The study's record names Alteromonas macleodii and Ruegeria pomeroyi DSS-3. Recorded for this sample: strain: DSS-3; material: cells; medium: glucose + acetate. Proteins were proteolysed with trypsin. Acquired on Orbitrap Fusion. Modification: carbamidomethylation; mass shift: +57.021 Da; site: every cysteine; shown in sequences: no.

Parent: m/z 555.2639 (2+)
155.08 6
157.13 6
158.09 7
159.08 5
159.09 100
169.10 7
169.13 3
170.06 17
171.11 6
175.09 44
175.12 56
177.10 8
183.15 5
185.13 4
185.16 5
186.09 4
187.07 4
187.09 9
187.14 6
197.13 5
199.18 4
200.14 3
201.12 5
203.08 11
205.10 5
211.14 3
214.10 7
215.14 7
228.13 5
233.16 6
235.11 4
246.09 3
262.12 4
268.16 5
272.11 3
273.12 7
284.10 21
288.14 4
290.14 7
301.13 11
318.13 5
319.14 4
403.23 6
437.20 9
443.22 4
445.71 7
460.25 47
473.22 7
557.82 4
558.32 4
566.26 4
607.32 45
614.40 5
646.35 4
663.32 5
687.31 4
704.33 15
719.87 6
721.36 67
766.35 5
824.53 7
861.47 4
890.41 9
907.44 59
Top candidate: AMWNFGLDR
Estimated probability: 0.99
PTMs: none; Calculated monoisotopic mass: 1108.5124 Da; Share of listed intensity explained: 68%; Bonds covered: 6 of 8; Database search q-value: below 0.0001; Protein: tRNA (cytidine/uridine-2'-O-)-methyltransferase TrmJ (trmJ, Q5LRS0); Protein positions: 27-35
Interpreted peaks:
175.12 → y(1)
403.23 → y(3)
460.25 → y(4)
607.32 → y(5)
721.36 → y(6)
907.44 → y(7)
203.08 → b(2)
158.09 → y(1)-NH3
273.12 → y(2)-NH3
443.22 → y(4)-NH3
704.33 → y(6)-NH3
890.41 → y(7)-NH3
445.71 → y(7)-NH3(2+)
175.09 → a(2)
171.11 → internal GL
177.10 → internal FG-CO
205.10 → internal FG
262.12 → internal NF
301.13 → internal WN
318.13 → internal MW
319.14 → internal NFG
159.09 → imm(W)